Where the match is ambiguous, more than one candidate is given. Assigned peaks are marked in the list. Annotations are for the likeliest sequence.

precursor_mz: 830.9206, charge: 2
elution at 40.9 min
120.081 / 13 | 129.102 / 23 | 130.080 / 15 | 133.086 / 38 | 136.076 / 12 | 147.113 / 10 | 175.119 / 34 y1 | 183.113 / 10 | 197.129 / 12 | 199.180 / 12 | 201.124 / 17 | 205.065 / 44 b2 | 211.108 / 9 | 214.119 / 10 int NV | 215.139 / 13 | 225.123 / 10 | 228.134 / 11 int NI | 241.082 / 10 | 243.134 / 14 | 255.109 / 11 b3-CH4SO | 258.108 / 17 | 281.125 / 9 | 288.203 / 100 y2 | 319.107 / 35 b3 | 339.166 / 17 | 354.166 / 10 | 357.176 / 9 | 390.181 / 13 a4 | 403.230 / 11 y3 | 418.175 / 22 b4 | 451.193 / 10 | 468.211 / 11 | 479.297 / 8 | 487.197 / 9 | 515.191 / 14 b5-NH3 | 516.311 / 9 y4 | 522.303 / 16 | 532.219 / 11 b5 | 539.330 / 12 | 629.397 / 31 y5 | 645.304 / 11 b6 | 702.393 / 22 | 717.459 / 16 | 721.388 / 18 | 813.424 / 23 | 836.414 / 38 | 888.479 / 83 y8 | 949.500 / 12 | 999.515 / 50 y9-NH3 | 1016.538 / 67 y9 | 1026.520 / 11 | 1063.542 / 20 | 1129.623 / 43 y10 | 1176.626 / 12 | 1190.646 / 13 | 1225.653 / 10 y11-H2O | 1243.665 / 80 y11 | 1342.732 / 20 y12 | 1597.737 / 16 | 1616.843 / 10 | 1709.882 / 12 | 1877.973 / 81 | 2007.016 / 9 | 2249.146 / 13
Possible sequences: {"M(ox)GNVNIQGSDLLDLR": 0.99}
Modifications: oxidation on M1; Precursor mass error: +1.0 ppm; Bond coverage: 11 of 14; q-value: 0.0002; Stretches of unproven order: M1-G2, G8-D10

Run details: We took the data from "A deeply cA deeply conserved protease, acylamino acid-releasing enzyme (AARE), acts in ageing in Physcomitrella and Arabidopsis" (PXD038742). Recorded for this sample: organism: Physcomitrella patens. Proteins were cut into peptides with trypsin. What were the spectra measured on? Q Exactive.